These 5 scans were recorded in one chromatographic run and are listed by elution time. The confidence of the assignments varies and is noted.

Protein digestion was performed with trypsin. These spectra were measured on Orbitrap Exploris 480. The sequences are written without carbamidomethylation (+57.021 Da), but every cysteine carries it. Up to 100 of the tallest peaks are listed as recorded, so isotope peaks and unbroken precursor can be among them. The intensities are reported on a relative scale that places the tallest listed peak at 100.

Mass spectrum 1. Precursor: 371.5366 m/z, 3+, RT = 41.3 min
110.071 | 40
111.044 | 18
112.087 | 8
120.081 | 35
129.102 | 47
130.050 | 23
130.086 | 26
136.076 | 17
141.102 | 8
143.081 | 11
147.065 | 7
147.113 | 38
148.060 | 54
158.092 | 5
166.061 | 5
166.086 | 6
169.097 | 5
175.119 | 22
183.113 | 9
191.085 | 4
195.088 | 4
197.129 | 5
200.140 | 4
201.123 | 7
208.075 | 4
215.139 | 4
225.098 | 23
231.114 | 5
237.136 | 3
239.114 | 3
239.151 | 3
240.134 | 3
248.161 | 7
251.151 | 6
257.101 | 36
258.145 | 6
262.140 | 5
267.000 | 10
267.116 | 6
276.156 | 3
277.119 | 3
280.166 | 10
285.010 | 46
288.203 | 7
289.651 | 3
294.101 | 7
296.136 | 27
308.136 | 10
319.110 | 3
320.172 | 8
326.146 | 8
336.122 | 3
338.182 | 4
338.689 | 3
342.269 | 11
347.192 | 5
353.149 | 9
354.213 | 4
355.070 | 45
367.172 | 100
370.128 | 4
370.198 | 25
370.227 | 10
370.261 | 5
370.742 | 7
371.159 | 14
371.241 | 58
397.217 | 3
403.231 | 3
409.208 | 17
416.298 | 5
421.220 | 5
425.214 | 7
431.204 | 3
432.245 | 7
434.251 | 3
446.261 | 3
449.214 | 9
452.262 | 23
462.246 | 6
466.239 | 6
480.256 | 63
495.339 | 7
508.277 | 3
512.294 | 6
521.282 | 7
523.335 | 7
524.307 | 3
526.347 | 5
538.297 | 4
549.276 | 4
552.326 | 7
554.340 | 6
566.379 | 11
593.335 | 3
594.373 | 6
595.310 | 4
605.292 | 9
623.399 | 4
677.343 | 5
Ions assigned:
H immonium 110.071
y1-H2O 129.102
y1-NH3 130.086
y1 147.113
y2-H2O 258.145
y2 276.156
b3-H2O 308.136
b3 326.146
y3 347.192
a4 397.217
b4 425.214
y4 446.261
b5 538.297
Possible identities:
1. STHVLEVAEK (0.90)
Formula: C48H81N13O17
Intensity explained: 16%
Backbone bonds with an ion: 7 of 9
Order not fixed by the main ion series: S1-H3

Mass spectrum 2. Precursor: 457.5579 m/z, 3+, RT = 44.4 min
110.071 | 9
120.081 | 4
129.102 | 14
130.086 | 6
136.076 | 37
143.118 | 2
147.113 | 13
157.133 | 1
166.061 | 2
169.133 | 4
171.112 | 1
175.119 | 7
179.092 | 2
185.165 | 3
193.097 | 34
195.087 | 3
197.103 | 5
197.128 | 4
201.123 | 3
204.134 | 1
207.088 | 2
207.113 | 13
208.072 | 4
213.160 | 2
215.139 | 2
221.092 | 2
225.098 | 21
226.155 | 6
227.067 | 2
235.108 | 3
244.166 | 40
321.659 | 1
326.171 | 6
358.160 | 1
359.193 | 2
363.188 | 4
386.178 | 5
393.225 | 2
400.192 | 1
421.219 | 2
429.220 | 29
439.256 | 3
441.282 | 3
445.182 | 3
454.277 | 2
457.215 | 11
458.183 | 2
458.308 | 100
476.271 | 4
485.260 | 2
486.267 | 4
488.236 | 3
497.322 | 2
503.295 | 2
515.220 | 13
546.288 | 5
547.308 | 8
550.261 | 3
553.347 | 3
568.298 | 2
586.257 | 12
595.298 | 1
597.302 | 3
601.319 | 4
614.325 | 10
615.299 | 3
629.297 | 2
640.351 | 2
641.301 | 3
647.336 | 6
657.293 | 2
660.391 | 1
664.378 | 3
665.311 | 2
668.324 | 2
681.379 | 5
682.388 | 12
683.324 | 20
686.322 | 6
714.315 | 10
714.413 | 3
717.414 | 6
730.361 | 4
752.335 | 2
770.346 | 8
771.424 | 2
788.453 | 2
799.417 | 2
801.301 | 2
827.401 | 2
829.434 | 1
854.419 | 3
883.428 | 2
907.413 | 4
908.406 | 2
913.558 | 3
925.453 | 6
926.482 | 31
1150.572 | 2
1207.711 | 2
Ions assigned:
H immonium 110.071
y1-H2O 129.102
y1-NH3 130.086
Y immonium 136.076
y1 147.113
a2 193.097
b2 221.092
y2-H2O 226.155
y2 244.166
int PVE 326.171
int LED 358.160
y3 359.193
int SHPV 421.219
int PVEL 439.256
b4 445.182
y4 488.236
int PVELE 568.298
y5 601.319
b6 641.301
int PVELED 683.324
y6 730.361
b7-H2O 752.335
b7 770.346
y7 829.434
b8 883.428
y8 926.482
y10 1150.572
Possible identities:
1. GYSHPVELEDPK (0.99)
Formula: C61H91N15O21
Intensity explained: 39%
Backbone bonds with an ion: 9 of 11
Order not fixed by the main ion series: G1-Y2, S3-H4

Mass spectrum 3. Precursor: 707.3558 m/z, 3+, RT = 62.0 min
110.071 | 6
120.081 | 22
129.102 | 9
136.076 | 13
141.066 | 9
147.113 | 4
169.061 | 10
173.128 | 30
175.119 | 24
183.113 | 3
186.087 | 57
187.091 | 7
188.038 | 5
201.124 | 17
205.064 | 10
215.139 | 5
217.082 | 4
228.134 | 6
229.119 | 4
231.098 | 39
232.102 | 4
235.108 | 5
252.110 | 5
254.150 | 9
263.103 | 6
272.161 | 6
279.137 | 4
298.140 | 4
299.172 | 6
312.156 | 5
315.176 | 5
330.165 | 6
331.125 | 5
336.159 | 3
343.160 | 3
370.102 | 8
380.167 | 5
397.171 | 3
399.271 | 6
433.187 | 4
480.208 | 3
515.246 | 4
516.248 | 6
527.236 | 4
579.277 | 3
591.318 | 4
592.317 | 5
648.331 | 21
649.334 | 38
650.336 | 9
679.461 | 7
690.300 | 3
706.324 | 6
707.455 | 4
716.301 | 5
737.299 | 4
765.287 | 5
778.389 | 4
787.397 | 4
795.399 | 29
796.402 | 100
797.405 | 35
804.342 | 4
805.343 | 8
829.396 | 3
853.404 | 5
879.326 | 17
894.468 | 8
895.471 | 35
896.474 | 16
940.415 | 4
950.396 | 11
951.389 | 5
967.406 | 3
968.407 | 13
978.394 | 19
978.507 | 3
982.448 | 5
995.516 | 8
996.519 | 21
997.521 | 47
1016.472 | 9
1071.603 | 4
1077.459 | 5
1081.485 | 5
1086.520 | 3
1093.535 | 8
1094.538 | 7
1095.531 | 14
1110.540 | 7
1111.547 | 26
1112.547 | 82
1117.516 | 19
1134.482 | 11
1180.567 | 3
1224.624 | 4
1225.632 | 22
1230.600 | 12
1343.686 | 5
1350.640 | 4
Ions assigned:
F immonium 120.081
y1-H2O 129.102
Y immonium 136.076
y1 147.113
a2 173.128
b2-H2O 183.113
b2 201.124
y6 787.397
y9 1016.472
y10 1117.516
y11 1230.600
y12 1343.686
Possible identities:
1. TVVTNDFLITGGDKYDFSK (0.80)
2. another sequence or form (0.20)

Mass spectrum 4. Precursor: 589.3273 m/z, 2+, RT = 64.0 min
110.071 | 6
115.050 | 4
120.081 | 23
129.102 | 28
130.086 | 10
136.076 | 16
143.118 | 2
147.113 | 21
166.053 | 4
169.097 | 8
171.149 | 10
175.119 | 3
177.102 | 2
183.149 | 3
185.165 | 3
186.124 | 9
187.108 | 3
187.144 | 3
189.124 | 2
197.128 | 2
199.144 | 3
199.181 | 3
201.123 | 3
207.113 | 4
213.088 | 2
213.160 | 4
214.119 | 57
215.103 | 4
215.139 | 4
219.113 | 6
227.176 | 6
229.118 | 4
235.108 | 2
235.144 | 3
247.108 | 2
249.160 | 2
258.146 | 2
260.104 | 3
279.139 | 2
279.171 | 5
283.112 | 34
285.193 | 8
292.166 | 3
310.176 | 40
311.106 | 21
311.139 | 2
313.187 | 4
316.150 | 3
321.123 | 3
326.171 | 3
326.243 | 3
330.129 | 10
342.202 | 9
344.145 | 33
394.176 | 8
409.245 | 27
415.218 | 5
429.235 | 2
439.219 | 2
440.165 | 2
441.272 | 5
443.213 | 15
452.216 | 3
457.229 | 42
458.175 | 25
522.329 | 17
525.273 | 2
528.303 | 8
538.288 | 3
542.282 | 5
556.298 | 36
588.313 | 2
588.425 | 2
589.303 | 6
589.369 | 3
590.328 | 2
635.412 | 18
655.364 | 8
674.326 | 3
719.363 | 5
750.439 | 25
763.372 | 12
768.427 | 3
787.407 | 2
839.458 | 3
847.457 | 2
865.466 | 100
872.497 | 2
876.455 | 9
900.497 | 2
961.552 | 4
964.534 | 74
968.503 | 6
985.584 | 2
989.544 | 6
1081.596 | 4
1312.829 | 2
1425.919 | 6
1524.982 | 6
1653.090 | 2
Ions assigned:
b2 115.050
y1-H2O 129.102
y1-NH3 130.086
Y immonium 136.076
y1 147.113
int VV-CO 171.149
int LV-CO 185.165
a3 186.124
int VD-CO 187.108
int VV 199.144
int LL-CO 199.181
int DL-CO 201.123
int LV 213.160
b3 214.119
int VD 215.103
int LL 227.176
int DL 229.118
a4 285.193
y2-H2O 292.166
y2 310.176
b4 313.187
int LLV 326.243
int VDD 330.129
int DLL 342.202
int DDL 344.145
y3 409.245
int DLLV 441.272
int VDDL 443.213
int DDLL 457.229
y4 522.329
y5 635.412
y6 750.439
y7-H2O 847.457
y7 865.466
y8 964.534
Possible identities:
1. GGVVDDLLVYK (0.99)
Formula: C54H88N12O17
Intensity explained: 63%
Backbone bonds with an ion: 9 of 10
Order not fixed by the main ion series: none

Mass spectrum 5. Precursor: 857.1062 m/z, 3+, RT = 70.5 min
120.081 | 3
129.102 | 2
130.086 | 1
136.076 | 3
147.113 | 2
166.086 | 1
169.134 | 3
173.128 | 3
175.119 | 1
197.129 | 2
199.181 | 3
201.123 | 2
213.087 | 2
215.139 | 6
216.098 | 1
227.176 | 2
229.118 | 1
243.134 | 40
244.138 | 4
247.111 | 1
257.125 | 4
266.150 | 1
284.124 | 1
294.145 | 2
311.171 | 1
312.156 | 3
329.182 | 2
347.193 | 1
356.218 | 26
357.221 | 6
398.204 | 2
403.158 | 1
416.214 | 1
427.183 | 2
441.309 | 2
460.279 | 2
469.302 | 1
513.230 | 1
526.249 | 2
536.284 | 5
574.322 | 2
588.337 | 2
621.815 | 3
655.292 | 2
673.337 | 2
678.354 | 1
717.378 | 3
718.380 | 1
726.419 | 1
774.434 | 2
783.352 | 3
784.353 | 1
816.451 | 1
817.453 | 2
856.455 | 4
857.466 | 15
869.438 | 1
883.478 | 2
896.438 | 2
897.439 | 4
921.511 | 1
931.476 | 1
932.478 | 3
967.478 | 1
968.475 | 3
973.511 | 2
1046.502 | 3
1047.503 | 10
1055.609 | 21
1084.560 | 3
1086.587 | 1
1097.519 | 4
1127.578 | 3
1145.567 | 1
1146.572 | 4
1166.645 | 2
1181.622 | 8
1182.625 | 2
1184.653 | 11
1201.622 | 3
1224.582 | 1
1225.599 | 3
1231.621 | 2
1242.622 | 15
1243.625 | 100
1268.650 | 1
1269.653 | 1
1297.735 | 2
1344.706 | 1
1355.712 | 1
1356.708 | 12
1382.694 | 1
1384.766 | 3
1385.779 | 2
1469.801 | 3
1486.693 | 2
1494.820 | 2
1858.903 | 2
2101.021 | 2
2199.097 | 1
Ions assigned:
F immonium 120.081
Y immonium 136.076
y1 175.119
b3 257.125
y4 536.284
y5 673.337
y7 883.478
y9 1084.560
b12 1225.599
y10 1231.621
y11 1344.706
y16 1858.903
y18 2101.021
Possible identities:
1. AGQIVEIAEANELFSNPLHPYTR (0.90)
Formula: C115H177N31O36
Intensity explained: 7%
Backbone bonds with an ion: 10 of 22
Order not fixed by the main ion series: A1-Q3, I4-V5, E6-I7, A8-E12, S15-N16, P17-L18, P20-T22